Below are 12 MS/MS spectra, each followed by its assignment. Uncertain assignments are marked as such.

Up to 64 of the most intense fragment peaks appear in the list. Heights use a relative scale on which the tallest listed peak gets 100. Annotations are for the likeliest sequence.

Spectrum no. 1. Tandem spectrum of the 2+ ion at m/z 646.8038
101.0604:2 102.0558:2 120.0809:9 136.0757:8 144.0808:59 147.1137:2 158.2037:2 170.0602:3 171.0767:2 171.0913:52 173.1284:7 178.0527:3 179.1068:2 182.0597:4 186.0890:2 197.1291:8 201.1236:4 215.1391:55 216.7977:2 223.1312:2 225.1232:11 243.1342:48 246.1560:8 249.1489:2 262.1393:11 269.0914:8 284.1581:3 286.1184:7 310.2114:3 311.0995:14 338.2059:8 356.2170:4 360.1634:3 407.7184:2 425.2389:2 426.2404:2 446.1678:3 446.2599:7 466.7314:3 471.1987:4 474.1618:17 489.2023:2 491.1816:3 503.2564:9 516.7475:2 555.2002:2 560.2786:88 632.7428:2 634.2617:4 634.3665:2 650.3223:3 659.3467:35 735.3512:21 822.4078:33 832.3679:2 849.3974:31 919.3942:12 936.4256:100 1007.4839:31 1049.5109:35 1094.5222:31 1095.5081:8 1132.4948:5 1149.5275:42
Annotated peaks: a1 = 102.06, y1 = 147.11, y10-NH3++ = 516.75, y6 = 634.26, b6 = 659.35, y8-NH3 = 832.37, y8 = 849.40, y9-NH3 = 919.39, y9 = 936.43, y10 = 1049.51
Rank 1: ENISSKGDEGEK
Posterior probability: 0.75
Competing matches: other (confidence 0.25)

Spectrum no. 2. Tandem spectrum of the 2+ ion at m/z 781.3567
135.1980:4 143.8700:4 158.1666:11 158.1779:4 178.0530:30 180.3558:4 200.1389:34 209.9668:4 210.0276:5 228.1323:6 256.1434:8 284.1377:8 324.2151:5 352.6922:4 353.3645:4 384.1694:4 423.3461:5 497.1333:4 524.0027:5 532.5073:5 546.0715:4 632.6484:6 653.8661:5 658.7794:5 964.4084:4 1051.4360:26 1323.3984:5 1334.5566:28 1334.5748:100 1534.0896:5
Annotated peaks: a2 = 200.14, b2 = 228.13, y11-H2O++ = 658.78, y11 = 1334.57
Rank 1: NIDDASQMDLFHR
Posterior probability: 0.60
Competing matches: other (confidence 0.40)

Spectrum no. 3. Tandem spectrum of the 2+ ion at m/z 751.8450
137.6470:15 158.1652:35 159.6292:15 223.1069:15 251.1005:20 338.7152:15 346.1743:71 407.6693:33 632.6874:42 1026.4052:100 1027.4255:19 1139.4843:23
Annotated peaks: a2 = 223.11, b2 = 251.10, b3-H2O = 346.17, y9 = 1026.41, y10 = 1139.48
Rank 1: YSLLTDGSWDMSK
Posterior probability: 0.90

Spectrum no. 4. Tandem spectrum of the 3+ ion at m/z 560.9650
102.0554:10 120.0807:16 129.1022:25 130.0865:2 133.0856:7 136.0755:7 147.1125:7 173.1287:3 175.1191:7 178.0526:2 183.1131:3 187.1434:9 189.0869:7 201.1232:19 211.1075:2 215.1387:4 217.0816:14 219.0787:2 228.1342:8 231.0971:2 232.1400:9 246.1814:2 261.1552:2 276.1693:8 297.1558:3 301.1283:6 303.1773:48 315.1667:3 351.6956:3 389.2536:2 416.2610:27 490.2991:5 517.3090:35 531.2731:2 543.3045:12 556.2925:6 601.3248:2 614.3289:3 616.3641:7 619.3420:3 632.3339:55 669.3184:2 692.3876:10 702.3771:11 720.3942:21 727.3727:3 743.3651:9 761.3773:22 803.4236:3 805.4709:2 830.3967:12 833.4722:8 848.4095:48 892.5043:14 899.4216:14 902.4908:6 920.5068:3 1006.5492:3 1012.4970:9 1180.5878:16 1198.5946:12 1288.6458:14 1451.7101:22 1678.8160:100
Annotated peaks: E immonium = 102.06, F immonium = 120.08, int(LS-CO) = 173.13, y1 = 175.12, int(LS-H2O) = 183.11, int(LT-CO) = 187.14, int(SE-CO) = 189.09, int(LS) = 201.12, int(LT) = 215.14, int(SE) = 217.08, int(TE) = 231.10, y2 = 232.14, b2 = 276.17, y3 = 303.18, b6-H2O++ = 351.70, b3 = 389.25, y4 = 416.26, b4 = 490.30, y5 = 517.31, y6-H2O = 614.33, b5 = 619.34, y6 = 632.33, b6-H2O = 702.38, b6 = 720.39, y7-H2O = 743.37, y7 = 761.38, y8-H2O = 830.40, b7 = 833.47, y8 = 848.41, b8-H2O = 902.49, b8 = 920.51
Rank 1: FKLTETLSEDTLAGR
Posterior probability: 0.99

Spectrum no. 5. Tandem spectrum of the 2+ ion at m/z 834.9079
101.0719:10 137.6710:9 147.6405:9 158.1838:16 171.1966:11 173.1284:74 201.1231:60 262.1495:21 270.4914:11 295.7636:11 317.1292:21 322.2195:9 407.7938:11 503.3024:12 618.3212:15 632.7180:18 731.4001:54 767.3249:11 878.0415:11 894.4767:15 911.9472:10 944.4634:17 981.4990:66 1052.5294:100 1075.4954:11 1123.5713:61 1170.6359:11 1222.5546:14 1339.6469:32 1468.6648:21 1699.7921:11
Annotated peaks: Q immonium = 101.07, a2 = 173.13, b2 = 201.12, y2 = 262.15, y4 = 503.30, y5 = 618.32, y6 = 731.40, y7 = 894.48, y8 = 981.50, y9 = 1052.53, y10 = 1123.57, y12 = 1339.65, y13 = 1468.66
Rank 1: TVESEAASYLDQISR
Posterior probability: 0.99

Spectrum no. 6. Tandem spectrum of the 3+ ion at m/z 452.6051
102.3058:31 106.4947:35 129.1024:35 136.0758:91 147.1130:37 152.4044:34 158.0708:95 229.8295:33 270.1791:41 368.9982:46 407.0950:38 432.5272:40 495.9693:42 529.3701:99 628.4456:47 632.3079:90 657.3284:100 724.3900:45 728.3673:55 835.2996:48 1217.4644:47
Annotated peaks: y1-H2O = 129.10, y1 = 147.11, int(VGI) = 270.18, y5 = 529.37, y6 = 628.45, b6 = 657.33, b7 = 728.37
Rank 1: VRNATDAVGIVLK
Posterior probability: 0.90

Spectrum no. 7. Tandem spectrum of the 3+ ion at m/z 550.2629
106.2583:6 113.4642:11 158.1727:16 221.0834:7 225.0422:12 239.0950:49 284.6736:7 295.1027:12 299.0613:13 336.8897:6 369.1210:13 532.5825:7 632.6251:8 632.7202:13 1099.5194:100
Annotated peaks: b9 = 1099.52
Rank 1: ELNHYLEAEKSC[Carbamidomethyl]R
Posterior probability: 0.60
Competing matches: other (confidence 0.40)

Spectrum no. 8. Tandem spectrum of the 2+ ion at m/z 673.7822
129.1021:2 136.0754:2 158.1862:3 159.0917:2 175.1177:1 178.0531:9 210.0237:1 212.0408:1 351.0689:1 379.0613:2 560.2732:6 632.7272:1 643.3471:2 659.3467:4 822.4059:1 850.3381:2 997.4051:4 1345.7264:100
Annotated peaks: Y immonium = 136.08, W immonium = 159.09, y1 = 175.12, y7 = 850.34, y8 = 997.41
Rank 1: WYFNQDSAC[Carbamidomethyl]R
Posterior probability: 0.90

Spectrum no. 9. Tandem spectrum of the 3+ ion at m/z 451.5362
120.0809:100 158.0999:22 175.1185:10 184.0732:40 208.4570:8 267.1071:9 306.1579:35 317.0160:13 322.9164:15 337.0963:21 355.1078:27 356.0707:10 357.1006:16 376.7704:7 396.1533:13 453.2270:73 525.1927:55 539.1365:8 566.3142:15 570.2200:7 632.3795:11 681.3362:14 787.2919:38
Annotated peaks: F immonium = 120.08, y1 = 175.12, b2 = 267.11, y2 = 306.16, b3 = 396.15, y3 = 453.23, b4 = 525.19, y4 = 566.31, y5 = 681.34, b6 = 787.29
Rank 1: HEEEFDLFMR
Posterior probability: 0.99

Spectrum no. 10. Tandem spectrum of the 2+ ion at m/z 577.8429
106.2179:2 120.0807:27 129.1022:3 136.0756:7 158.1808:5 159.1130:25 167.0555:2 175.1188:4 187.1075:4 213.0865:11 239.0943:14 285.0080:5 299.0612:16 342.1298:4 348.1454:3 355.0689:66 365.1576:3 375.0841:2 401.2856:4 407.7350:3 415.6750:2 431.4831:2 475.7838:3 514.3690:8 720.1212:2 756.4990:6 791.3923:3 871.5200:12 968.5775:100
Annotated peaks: a2 = 159.11, y1 = 175.12, b2 = 187.11, int(PD) = 213.09, int(PDE) = 342.13, y3 = 401.29, y8-H2O++ = 475.78, y4 = 514.37, y6 = 756.50, y7 = 871.52, y8 = 968.58
Rank 1: SVPDEIILLR
Posterior probability: 0.99

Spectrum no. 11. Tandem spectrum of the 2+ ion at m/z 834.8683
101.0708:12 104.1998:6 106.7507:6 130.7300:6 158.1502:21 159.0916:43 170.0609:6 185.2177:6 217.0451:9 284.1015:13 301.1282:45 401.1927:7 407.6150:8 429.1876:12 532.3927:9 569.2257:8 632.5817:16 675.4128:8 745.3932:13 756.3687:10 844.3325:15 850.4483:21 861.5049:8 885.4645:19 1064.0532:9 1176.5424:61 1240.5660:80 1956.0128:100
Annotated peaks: Q immonium = 101.07, W immonium = 159.09, b2-NH3 = 284.10, b2 = 301.13, a3 = 401.19, b3 = 429.19, y6 = 844.33, y9 = 1240.57
Rank 1: WNQPWLEFDM[Oxidation]MR
Posterior probability: 0.50
Competing matches: WNQPWLEFDMM[Oxidation]R (confidence 0.40)
Same sequence; the site is what is uncertain.

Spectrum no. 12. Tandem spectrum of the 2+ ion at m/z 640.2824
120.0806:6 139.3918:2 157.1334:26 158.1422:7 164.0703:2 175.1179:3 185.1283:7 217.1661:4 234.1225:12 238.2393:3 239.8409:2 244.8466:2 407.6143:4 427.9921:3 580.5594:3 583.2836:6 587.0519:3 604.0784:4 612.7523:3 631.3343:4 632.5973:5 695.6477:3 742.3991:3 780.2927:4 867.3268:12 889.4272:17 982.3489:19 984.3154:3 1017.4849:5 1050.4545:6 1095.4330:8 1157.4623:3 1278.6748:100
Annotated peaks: a2 = 157.13, y1 = 175.12, b2 = 185.13, y6 = 780.29, y7 = 867.33, y8 = 982.35, y9 = 1095.43
Rank 1: ALLDSSENC[Carbamidomethyl]DR
Posterior probability: 0.99

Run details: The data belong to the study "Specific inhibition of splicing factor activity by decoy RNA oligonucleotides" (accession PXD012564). Organism of origin: Homo sapiens. Protein cleavage by trypsin. Data acquired on Q Exactive. Fragment m/z values are singly charged equivalents where a charge could be assigned, and as recorded otherwise.